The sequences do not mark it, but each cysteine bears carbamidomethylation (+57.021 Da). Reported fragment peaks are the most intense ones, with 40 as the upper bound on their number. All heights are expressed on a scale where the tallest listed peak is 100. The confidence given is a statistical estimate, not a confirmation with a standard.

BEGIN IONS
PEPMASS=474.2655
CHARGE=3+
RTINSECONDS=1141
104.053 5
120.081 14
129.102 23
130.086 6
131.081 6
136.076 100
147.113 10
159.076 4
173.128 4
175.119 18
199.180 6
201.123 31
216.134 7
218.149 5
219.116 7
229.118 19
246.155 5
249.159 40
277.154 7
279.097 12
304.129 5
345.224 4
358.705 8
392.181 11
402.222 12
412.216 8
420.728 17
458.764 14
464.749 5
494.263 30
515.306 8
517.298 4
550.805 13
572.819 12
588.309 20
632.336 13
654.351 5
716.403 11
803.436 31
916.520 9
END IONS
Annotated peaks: y1 (175.119), y2 (246.155), y3 (345.224), y5 (588.309), y6 (716.403), y6^2+ (358.705), y7 (803.436), y7^2+ (402.222), y8 (916.520), y8^2+ (458.764), y9^2+ (515.306), y10^2+ (572.819), y11^2+ (654.351), b2 (277.154), b3 (392.181), a2 (249.159), LS-CO internal (173.128), LS internal (201.123), SK internal (216.134), DL internal (229.118), YD internal (279.097), imm. Y (136.076)
Peptide call: LYDLLSKDQVAR 0.99
Modifications: none
Formula: C63H105N17O20
Share of listed intensity explained: 68%
Backbone bonds with an ion: 10 of 11
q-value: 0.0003

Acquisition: The protease used was trypsin. The spectra come from Q Exactive, and fragmentation was by HCD.